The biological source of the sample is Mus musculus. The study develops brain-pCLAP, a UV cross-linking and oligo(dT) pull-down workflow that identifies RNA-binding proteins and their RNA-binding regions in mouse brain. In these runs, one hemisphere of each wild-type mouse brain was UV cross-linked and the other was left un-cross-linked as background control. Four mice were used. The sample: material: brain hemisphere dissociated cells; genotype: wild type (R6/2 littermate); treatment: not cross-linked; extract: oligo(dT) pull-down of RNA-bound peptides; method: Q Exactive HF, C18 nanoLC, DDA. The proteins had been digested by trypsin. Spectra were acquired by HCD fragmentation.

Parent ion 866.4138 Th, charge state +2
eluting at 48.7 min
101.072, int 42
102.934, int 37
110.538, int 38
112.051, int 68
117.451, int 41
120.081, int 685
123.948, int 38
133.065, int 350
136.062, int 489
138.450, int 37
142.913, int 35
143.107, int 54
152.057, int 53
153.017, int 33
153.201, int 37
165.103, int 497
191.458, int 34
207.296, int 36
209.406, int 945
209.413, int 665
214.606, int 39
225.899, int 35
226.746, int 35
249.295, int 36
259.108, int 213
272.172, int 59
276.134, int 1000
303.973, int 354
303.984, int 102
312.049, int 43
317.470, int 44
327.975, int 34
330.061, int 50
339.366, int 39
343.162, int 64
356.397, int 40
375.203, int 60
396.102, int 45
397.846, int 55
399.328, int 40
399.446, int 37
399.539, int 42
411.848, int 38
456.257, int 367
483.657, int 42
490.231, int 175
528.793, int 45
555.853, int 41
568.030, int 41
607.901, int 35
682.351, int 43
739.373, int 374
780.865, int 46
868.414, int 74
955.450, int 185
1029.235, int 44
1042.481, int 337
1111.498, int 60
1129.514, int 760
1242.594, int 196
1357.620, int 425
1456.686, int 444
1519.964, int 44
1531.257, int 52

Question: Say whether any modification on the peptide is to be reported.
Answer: Modifications to report: none.

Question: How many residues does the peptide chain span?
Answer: Peptide length = 16 residues.

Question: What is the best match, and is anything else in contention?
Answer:
1) FQVDISSSEGPEPSPR [99%]

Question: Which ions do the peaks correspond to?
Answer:
- immonium Q, 101.072
- immonium F, 120.081
- b2-NH3, 259.108
- y2, 272.172
- b2, 276.134
- int(QVD), 343.162
- b3, 375.203
- y4, 456.257
- b4, 490.231
- y6, 682.351
- y7, 739.373
- y8, 868.414
- y9, 955.450
- y10, 1042.481
- y11-H2O, 1111.498
- y11, 1129.514
- y12, 1242.594
- y13, 1357.620
- y14, 1456.686

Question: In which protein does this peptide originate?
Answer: Serine/threonine-protein kinase BRSK1 (Brsk1, Q5RJI5), residues 663 to 678.

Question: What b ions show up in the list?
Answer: b2, b3 and b4.

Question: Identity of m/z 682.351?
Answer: m/z 682.351 is y6: the last 6 residues (PEPSPR), charge 1+.